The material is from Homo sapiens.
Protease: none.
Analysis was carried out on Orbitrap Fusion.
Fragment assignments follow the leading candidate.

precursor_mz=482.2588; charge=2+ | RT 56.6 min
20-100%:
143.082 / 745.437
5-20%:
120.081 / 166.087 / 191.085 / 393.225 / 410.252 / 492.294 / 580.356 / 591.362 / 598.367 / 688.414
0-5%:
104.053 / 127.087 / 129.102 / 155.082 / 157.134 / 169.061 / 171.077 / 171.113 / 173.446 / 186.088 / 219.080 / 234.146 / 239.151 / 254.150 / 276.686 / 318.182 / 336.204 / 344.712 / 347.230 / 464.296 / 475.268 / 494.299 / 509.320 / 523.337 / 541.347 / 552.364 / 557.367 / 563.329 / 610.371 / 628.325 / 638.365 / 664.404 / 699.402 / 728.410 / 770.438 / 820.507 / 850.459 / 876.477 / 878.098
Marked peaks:
  104.05 imm(M)
  120.08 imm(F)
  127.09 internal GP-CO
  155.08 internal GP
  166.09 y1
  171.11 internal VA
  191.09 a2
  219.08 b2
  254.15 internal GPV
  318.18 y3-H2O
  344.71 y6 2+
  410.25 internal GPVR
  475.27 y4-NH3
  492.29 y4
  523.34 internal PVRVA
  591.36 y5
  628.33 b6
  688.41 y6
  728.41 y7-NH3
  745.44 y7
  876.48 y8
Putative peptide: SMGPVRVAF
Confidence in the match: firm, 99%
Not ruled out: none close
Modifications: none
Monoisotopic mass: 962.5008 Da
Bond coverage: 7 of 8
From protein: CCN family member 2 (CCN2, P29279)
Location: 5-13
Organism: Homo sapiens
Stretches of unproven order: V7-A8